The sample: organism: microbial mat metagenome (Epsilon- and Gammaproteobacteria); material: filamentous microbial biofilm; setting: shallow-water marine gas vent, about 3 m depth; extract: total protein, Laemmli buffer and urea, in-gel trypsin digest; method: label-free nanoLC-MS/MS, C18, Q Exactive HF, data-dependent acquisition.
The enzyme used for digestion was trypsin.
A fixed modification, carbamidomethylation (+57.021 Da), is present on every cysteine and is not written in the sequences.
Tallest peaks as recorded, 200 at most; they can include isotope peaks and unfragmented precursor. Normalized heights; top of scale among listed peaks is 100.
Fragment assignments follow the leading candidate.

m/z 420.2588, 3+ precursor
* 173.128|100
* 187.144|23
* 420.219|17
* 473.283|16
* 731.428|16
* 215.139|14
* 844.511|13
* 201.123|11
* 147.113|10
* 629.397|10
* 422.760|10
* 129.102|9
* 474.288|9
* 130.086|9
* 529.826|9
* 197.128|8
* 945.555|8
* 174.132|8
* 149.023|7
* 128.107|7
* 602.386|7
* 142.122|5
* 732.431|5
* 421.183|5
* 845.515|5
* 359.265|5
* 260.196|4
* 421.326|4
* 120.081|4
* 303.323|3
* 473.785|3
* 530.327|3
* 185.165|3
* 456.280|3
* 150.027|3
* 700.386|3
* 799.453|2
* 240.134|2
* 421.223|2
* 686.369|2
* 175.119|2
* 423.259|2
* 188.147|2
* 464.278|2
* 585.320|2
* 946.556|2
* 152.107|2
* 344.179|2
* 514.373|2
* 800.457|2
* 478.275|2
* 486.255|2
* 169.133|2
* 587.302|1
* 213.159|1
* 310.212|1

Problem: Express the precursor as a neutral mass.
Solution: 1257.755 Da, obtained as 3 × (m/z − 1.00728).

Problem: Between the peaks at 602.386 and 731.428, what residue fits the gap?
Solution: The two peaks differ by 129.042; this matches glutamate (E), residue mass 129.043.

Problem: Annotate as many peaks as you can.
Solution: 129.102 (y1-H2O) | 130.086 (y1-NH3) | 147.113 (y1) | 173.128 (a2) | 174.132 (a2 isotope) | 185.165 (internal-VL-CO) | 187.144 (internal-IT-CO) | 188.147 (internal-IT-CO isotope) | 197.128 (internal-IT-H2O) | 201.123 (b2) | 213.159 (internal-VL) | 215.139 (internal-IT) | 260.196 (y2) | 344.179 (internal-TLE) | 359.265 (y3) | 422.760 (y7++) | 423.259 (y7++ isotope) | 456.280 (y4-H2O) | 464.278 (y8-H2O++) | 473.283 (y8++) | 473.785 (y8++ isotope) | 486.255 (internal-LEKD) | 529.826 (y9++) | 530.327 (y9++ isotope) | 602.386 (y5) | 731.428 (y6) | 732.431 (y6 isotope) | 844.511 (y7) | 845.515 (y7 isotope) | 945.555 (y8) | 946.556 (y8 isotope)

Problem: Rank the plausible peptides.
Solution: SIITLEKDVLK [very high]

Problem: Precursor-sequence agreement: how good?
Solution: The calculated m/z is 420.2587, so the error is +0.1 ppm.

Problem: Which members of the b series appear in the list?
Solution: b2.